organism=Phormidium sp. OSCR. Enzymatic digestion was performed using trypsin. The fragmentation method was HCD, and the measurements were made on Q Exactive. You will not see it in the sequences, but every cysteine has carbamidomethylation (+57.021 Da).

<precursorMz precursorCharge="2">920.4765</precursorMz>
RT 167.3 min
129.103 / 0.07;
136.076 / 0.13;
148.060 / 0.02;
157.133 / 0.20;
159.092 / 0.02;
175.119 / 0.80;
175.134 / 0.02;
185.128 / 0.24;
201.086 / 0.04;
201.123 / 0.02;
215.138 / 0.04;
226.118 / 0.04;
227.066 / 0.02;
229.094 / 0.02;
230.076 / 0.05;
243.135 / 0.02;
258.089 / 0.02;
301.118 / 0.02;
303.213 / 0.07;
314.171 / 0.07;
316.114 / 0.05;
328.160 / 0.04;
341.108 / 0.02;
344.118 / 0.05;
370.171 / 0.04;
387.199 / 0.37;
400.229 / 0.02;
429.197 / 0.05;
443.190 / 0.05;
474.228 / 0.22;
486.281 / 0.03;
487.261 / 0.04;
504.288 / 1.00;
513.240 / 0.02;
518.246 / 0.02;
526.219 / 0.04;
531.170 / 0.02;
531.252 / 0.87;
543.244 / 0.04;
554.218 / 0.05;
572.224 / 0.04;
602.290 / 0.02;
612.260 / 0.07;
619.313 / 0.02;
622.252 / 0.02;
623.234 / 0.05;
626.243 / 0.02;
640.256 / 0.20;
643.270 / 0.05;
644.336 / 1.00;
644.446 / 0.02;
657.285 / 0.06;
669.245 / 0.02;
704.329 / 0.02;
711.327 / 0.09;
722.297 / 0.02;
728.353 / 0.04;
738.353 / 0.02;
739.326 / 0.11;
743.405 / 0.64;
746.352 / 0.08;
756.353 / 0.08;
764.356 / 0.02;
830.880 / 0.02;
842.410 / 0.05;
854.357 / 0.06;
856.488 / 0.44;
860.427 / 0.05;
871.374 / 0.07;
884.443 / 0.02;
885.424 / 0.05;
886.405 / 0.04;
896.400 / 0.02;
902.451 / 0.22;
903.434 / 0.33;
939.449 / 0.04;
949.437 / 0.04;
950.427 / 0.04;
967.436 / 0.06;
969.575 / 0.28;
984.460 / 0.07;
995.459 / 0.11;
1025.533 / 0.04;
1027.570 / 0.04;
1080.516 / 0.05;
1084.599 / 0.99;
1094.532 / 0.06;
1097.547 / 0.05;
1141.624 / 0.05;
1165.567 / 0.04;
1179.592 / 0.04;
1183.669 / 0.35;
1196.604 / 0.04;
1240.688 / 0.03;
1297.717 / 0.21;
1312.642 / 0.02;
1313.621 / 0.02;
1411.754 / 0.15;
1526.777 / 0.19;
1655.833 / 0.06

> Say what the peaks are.
175.119	y1
387.199	y3
474.228	y4
531.252	y5
644.336	y6
743.405	y7
856.488	y8
969.575	y9
1084.599	y10
1183.669	y11
1297.717	y12
1411.754	y13
1526.777	y14
1655.833	y15
185.128	b2
314.171	b3
429.197	b4
543.244	b5
657.285	b6
756.353	b7
871.374	b8
984.460	b9
1097.547	b10
370.171	y3-NH3
513.240	y5-H2O
526.219	b5-NH3
640.256	b6-NH3
739.326	b7-NH3
854.357	b8-NH3
967.436	b9-NH3
1080.516	b10-NH3
1179.592	b11-NH3
157.133	a2
728.353	a7
201.086	internal AE
229.094	internal NN
230.076	internal DN
316.114	internal AED
328.160	internal NNV
344.118	internal DNN
443.190	internal DNNV

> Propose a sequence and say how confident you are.
LAEDNNVDLLVLGSPDR, 0.99

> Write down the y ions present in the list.
y1, y3, y4, y5, y6, y7, y8, y9, y10, y11, y12, y13, y14 and y15.

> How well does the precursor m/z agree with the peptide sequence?
Error +0.6 ppm vs. calculated m/z 920.4760.